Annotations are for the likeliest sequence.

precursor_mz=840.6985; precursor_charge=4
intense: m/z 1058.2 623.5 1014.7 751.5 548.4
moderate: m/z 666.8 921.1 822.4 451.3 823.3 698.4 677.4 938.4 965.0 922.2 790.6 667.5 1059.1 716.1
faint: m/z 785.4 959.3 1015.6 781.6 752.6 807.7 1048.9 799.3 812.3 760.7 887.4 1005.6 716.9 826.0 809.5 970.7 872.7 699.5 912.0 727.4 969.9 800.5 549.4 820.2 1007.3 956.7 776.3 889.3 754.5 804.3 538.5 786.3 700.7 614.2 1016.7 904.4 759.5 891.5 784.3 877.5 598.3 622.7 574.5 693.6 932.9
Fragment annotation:
y1 +K(+304.21) 451.3
y2 +P 548.4
y3 +E 677.4
y4 +I 790.6
y9^2+ 623.5
y10^2+ +S 666.8
y14^2+ 921.1
y15^2+ +A 956.7
y16^2+ +T 1007.3
b6 1005.6
b15^2+ 965.0
b16^2+ +V 1014.7
b17^2+ +S 1058.2
y2 isotope 549.4
Best candidate: (+304.21)-MVQTIQAAAETAYDMVSPGTLSIEPK(+304.21), almost certain
Modified residues: a TMTpro tag on the N-terminus and a TMTpro tag on K26
Matched intensity: 44%
From protein: Autophagy-related protein 2 homolog B (ATG2B, Q96BY7)
Species: Homo sapiens
Order not fixed by the main ion series: M1-Q6, A7-E10, Y13-M15, P18-S22

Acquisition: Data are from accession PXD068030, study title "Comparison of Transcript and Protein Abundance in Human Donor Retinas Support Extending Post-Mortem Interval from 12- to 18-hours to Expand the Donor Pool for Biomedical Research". The sample was sourced from Homo sapiens. Conditions of this sample: material: retina (macular punch inferior to fovea); mixed in multiplex: post-mortem interval 12 h and 18 h, 7 donors; fraction: high pH fraction 33% acetonitrile. Protein digestion was performed with trypsin. These are CID spectra acquired on Orbitrap Eclipse. Fragment tolerance: 0.5 m/z.